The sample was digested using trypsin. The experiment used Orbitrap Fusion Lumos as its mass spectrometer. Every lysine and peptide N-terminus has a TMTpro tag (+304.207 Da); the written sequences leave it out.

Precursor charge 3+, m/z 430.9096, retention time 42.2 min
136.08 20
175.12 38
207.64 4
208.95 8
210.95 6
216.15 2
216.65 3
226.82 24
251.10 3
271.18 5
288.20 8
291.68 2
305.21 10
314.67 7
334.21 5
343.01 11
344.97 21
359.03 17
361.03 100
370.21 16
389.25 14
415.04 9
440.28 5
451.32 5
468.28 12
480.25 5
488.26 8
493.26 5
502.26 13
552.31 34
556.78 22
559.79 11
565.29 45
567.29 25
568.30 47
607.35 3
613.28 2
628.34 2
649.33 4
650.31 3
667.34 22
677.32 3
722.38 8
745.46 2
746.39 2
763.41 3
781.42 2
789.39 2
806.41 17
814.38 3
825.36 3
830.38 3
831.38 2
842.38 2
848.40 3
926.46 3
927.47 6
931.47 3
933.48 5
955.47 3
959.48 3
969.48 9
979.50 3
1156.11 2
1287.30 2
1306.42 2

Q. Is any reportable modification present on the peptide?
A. No, nothing to report.

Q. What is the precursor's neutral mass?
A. That works out to 1289.707 Da: (m/z − 1.00728) × 3.

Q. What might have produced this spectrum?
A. YRDYTLR
Estimated confidence: firm, 99%
Competing matches: none in contention

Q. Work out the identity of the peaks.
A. 175.12 = y1+ | 288.20 = y2+ | 389.25 = y3+ | 552.31 = y4+ | 667.34 = y5+ | 468.28 = b1+ | 370.21 = b3++ | 502.26 = b5++ | 271.18 = y2-NH3+ | 649.33 = y5-H2O+ | 650.31 = y5-NH3+ | 806.41 = y6-NH3+ | 607.35 = b2-NH3+ | 722.38 = b3-NH3+ | 493.26 = b5-H2O++ | 440.28 = a1+ | 136.08 = imm(Y) | 305.21 = tag ion

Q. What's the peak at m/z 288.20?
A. You are looking at y2+ at m/z 288.20, which corresponds to the last 2 residues (LR), charge 1+.